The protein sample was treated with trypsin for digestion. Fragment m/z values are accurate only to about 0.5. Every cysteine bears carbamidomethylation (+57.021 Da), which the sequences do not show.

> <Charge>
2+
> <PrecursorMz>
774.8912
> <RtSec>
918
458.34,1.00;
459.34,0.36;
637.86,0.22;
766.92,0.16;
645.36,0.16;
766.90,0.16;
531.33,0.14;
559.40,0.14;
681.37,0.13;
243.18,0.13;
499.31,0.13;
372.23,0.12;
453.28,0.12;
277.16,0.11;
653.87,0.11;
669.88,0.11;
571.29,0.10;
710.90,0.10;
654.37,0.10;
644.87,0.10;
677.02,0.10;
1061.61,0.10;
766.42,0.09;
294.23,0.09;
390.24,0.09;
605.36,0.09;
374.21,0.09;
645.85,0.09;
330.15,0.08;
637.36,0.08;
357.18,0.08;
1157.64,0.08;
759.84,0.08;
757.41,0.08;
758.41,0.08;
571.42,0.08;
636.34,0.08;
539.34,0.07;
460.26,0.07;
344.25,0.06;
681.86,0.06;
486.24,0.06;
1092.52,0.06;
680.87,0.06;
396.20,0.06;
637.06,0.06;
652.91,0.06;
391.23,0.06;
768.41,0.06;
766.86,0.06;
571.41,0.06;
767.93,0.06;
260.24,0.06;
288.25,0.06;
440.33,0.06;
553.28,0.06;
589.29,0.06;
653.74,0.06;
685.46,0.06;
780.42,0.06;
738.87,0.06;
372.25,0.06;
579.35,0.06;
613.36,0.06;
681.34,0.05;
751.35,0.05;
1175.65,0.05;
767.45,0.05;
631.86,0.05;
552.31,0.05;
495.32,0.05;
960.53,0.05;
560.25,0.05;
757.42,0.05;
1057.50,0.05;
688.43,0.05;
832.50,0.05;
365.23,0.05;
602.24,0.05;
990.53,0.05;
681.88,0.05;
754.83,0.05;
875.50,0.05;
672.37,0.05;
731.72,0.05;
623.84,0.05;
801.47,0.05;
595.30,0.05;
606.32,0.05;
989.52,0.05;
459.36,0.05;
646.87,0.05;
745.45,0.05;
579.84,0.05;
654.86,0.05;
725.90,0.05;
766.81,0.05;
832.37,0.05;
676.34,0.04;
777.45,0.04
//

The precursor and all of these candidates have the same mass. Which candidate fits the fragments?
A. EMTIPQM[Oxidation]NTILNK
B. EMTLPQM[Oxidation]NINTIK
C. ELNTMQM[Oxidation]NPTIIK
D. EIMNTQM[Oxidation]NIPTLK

Answer: D (EIMNTQM[Oxidation]NIPTLK). Count of matched b and y ions: 3 for A, 2 for B, 10 for C and 13 for D.

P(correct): 0.99
Interpreted peaks:
ion	m/z
b2	243.18
y2	260.24
y3-NH3	344.25
b3	374.21
y4-H2O	440.33
y4	458.34
y4 M+1	459.34
y9²⁺	531.33
b5-H2O or y5	571.29
b5	589.29
y11²⁺	653.87
y6	685.46
y7	832.50
y9	1061.61
y10-H2O	1157.64
y10	1175.65